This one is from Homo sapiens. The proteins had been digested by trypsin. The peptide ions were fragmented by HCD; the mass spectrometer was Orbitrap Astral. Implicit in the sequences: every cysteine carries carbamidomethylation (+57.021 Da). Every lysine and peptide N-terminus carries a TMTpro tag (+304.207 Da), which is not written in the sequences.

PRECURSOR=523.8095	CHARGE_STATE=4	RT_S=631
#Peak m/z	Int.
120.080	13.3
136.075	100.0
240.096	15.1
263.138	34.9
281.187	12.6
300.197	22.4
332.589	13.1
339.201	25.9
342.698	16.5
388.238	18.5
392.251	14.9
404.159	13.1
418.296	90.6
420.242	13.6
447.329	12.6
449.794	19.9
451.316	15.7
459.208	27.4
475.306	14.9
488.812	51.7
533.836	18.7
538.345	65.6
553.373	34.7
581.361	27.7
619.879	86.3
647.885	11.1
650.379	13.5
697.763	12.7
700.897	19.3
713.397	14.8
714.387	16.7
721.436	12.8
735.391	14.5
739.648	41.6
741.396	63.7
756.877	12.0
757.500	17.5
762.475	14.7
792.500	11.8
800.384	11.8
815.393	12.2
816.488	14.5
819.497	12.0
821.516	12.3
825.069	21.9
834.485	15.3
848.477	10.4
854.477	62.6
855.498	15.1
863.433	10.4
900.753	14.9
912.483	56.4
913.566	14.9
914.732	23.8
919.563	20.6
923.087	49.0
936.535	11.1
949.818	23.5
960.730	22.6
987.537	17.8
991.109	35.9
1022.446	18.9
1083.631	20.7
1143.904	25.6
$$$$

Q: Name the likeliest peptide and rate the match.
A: LYCIYVAIGQKR
Confidence: 99%

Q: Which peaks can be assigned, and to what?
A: {"Imm-Y": 136.075, "b1": 418.296, "y8 2+": 619.879, "y7 2+": 538.345, "b3": 741.396, "b4": 854.477, "y6 2+": 488.812, "a2": 553.373, "b2": 581.361, "y4-NH3 2+": 388.238, "a3": 713.397, "y4": 792.500}

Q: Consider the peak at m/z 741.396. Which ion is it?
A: mz=741.396; ion=b3; description=the first 3 residues (LYC), charge 1+

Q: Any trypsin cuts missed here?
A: Missed sites: 1, after K11.

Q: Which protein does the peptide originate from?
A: ATP synthase F(1) complex subunit alpha, mitochondrial (ATP5F1A, P25705), residues 242 to 253.

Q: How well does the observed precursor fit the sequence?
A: theoretical_mz=523.8113; error=-3.4 ppm.